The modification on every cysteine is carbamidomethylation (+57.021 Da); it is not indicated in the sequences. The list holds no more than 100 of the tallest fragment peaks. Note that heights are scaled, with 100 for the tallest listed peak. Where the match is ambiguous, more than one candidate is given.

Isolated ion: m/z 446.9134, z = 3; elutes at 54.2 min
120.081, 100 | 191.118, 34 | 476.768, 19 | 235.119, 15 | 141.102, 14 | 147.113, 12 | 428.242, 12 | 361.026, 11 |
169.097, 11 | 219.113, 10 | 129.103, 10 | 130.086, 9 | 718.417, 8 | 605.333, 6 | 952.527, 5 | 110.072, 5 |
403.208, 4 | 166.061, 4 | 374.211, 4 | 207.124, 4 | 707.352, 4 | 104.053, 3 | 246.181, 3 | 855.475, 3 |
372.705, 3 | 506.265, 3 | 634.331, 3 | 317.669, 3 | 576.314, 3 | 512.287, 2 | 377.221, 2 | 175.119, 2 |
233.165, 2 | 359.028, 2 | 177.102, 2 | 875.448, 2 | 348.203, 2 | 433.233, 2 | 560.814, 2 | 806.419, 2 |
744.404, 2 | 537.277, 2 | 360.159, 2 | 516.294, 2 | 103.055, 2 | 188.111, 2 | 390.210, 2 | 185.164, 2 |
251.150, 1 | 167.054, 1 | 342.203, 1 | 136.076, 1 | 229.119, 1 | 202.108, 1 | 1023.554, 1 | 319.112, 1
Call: FAPAPHLVEMVK (very high, 99%)
PTMs: none | Formula: C63H99N15O15S | Theoretical neutral mass: 1337.7166 Da | Error: +1.3 ppm | Explained intensity: 85% | Bonds covered: 10 of 11 | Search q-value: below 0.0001 | Protein match: enoyl-CoA hydratase (fadJ, Q1D1F2) | Location: 727-738 | Protein's organism: Myxococcus xanthus
Peak labels: 147.113 is y1; 246.181 is y2; 377.221 is y3; 506.265 is y4; 605.333 is y5; 718.417 is y6; 855.475 is y7; 428.242 is y7(2+); 952.527 is y8; 476.768 is y8(2+); 512.287 is y9(2+); 560.814 is y10(2+); 374.211 is y10(3+); 219.113 is b2; 129.103 is y1-H2O; 130.086 is y1-NH3; 191.118 is a2; 141.102 is internal-AP-CO; 169.097 is internal-AP; 207.124 is internal-PH-CO; 229.119 is internal-VE; 235.119 is internal-PH; 251.150 is internal-HL; 342.203 is internal-LVE; 348.203 is internal-PHL; 360.159 is internal-VEM; 403.208 is internal-PAPH; 516.294 is internal-PAPHL; 576.314 is internal-PHLVE; 707.352 is internal-PHLVEM; 104.053 is M immonium; 110.072 is H immonium; 120.081 is F immonium

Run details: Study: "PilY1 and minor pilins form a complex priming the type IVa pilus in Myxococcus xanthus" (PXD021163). The sample analysed here came from Myxococcus xanthus DK 1622. Sample conditions: strain: DK1622 derivative. Proteins were digested with trypsin. Instrument | Q Exactive.